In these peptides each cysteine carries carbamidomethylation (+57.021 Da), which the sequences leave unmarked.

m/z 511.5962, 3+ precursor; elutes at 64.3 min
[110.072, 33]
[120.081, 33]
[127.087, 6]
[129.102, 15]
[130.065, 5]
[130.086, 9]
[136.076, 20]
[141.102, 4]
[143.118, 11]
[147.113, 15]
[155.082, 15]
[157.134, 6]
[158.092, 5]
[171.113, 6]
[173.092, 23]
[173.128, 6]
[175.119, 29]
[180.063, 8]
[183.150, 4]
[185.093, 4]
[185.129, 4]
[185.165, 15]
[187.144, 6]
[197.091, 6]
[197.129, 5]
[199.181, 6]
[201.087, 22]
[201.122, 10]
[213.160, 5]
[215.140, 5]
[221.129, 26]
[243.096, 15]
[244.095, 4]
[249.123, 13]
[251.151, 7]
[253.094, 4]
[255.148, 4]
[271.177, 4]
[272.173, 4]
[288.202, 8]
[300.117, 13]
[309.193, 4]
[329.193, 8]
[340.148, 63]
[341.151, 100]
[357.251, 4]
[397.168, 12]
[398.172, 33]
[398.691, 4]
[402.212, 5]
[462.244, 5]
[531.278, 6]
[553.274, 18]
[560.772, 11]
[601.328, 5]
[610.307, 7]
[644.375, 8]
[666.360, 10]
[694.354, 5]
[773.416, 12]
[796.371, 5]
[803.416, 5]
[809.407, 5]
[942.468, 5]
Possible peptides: {"AEIVTTDHIGSAYR": "very strong, 99%"}
Chemical formula: C66H105N19O23 | Calculated mass: 1531.7631 Da | Intensity explained: 24% | Cleavages seen: 7 of 13 | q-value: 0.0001 | Protein's organism: Caenorhabditis elegans | Stretches of unproven order: A1-E2, T5-D7, G10-Y13
Fragment annotation:
[110.072, 33] "immonium H"
[120.081, 33] "unknown"
[127.087, 6] "unknown"
[129.102, 15] "unknown"
[130.065, 5] "unknown"
[130.086, 9] "unknown"
[136.076, 20] "immonium Y"
[141.102, 4] "unknown"
[143.118, 11] "unknown"
[147.113, 15] "unknown"
[155.082, 15] "unknown"
[157.134, 6] "unknown"
[158.092, 5] "y1-NH3"
[171.113, 6] "unknown"
[173.092, 23] "a2"
[173.128, 6] "unknown"
[175.119, 29] "y1"
[180.063, 8] "unknown"
[183.150, 4] "unknown"
[185.093, 4] "unknown"
[185.129, 4] "unknown"
[185.165, 15] "unknown"
[187.144, 6] "unknown"
[197.091, 6] "unknown"
[197.129, 5] "unknown"
[199.181, 6] "unknown"
[201.087, 22] "b2"
[201.122, 10] "unknown"
[213.160, 5] "unknown"
[215.140, 5] "unknown"
[221.129, 26] "unknown"
[243.096, 15] "unknown"
[244.095, 4] "unknown"
[249.123, 13] "unknown"
[251.151, 7] "unknown"
[253.094, 4] "unknown"
[255.148, 4] "unknown"
[271.177, 4] "unknown"
[272.173, 4] "unknown"
[288.202, 8] "unknown"
[300.117, 13] "unknown"
[309.193, 4] "unknown"
[329.193, 8] "unknown"
[340.148, 63] "unknown"
[341.151, 100] "unknown"
[357.251, 4] "unknown"
[397.168, 12] "unknown"
[398.172, 33] "unknown"
[398.691, 4] "unknown"
[402.212, 5] "y7(2+)"
[462.244, 5] "unknown"
[531.278, 6] "unknown"
[553.274, 18] "y5"
[560.772, 11] "y10(2+)"
[601.328, 5] "unknown"
[610.307, 7] "y11(2+)"
[644.375, 8] "unknown"
[666.360, 10] "y6"
[694.354, 5] "unknown"
[773.416, 12] "unknown"
[796.371, 5] "unknown"
[803.416, 5] "y7"
[809.407, 5] "unknown"
[942.468, 5] "unknown"

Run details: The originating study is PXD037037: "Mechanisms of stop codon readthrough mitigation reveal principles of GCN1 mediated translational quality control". Species listed for the study: Caenorhabditis elegans and Homo sapiens. The digesting enzyme was trypsin. Data were collected with HCD fragmentation on Q Exactive HF.